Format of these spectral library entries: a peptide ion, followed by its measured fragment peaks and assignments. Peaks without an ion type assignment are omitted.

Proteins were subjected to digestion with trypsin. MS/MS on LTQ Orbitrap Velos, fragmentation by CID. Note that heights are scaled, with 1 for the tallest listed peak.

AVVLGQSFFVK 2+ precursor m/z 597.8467
```text
270.181 | 0.421 "b3"
355.271 | 0.117 "a4"
383.264 | 0.435 "b4"
393.251 | 0.160 "y3"
440.287 | 0.128 "b5"
512.794 | 0.657 "y9 2+"
540.316 | 0.151 "y4"
568.350 | 0.089 "b6"
627.349 | 0.126 "y5"
655.372 | 0.130 "b7"
755.407 | 0.169 "y6"
812.429 | 1.000 "y7"
925.514 | 0.490 "y8"
949.517 | 0.091 "b9"
1024.583 | 0.199 "y9"
1048.583 | 0.223 "b10"
```
Confidence: 0.99

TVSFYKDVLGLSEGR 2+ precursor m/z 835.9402
```text
417.213 | 0.103 "b4-H2O"
448.215 | 0.250 "y4"
561.298 | 0.119 "y5"
570.289 | 0.047 "a5"
580.274 | 0.138 "b5-H2O"
598.282 | 0.047 "b5"
618.320 | 0.742 "y6"
692.368 | 0.250 "y12 2+"
726.874 | 0.078 "y13-H2O 2+"
727.379 | 0.090 "y13-H2O 2+ isotope"
731.404 | 0.503 "y7"
735.883 | 1.000 "y13 2+"
823.401 | 0.063 "b7-H2O"
940.477 | 0.201 "b8"
945.498 | 0.772 "y9"
1053.566 | 0.218 "b9"
1073.595 | 0.454 "y10"
1074.593 | 0.498 "y10 isotope"
1223.664 | 0.139 "b11"
1236.657 | 0.292 "y11"
1439.734 | 0.065 "b13"
1470.764 | 0.105 "y13"
```
Confidence: 0.99

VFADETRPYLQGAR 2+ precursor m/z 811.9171
```text
303.176 | 0.020 "y3"
387.197 | 0.019 "int. ETR"
414.209 | 0.020 "y4-NH3"
431.235 | 0.037 "y4"
480.770 | 0.021 "y8 2+"
502.264 | 0.030 "int. PYLQ"
522.288 | 0.028 "y9-H2O 2+"
531.296 | 0.778 "y9 2+"
544.320 | 0.057 "y5"
586.812 | 0.168 "y10-H2O 2+"
595.816 | 1.000 "y10 2+"
644.817 | 0.030 "y11-NH3 2+"
653.329 | 0.081 "y11 2+"
680.331 | 0.026 "b12-H2O 2+"
688.849 | 0.055 "y12 2+"
689.348 | 0.058 "b12 2+"
753.866 | 0.026 "y13-NH3 2+"
787.411 | 0.120 "y7-NH3"
791.406 | 0.127 "a7"
802.910 | 0.059 "precursor-H2O 2+"
804.433 | 0.149 "y7"
819.397 | 0.051 "b7"
943.512 | 0.062 "y8-NH3"
1044.561 | 0.077 "y9-NH3"
1079.512 | 0.036 "b9"
1173.598 | 0.033 "y10-NH3"
1192.598 | 0.067 "b10"
1288.623 | 0.041 "y11-NH3"
1320.657 | 0.059 "b11"
1359.660 | 0.055 "b12-H2O"
1448.722 | 0.123 "b13"
```
Confidence: 0.99

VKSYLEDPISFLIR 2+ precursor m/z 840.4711
```text
401.287 | 0.117 "y3"
478.266 | 0.088 "b4"
548.356 | 0.165 "y4"
591.350 | 0.371 "b5"
635.391 | 0.222 "y5"
702.388 | 0.101 "b6-H2O"
720.392 | 0.483 "b6"
790.937 | 0.198 "y13 2+"
791.438 | 0.275 "y13 2+ isotope"
817.408 | 0.591 "b7-H2O"
827.521 | 0.087 "y7-H2O"
845.522 | 0.124 "y7"
960.552 | 0.889 "y8"
1045.555 | 0.176 "b9"
1089.598 | 0.998 "y9"
1132.601 | 0.089 "b10"
1133.602 | 0.090 "b10 isotope"
1202.679 | 0.444 "y10"
1279.664 | 0.076 "b11"
1365.739 | 0.339 "y11"
1452.773 | 1.000 "y12"
1505.827 | 0.089 "b13"
1506.841 | 0.105 "b13 isotope"
```
Confidence: 0.99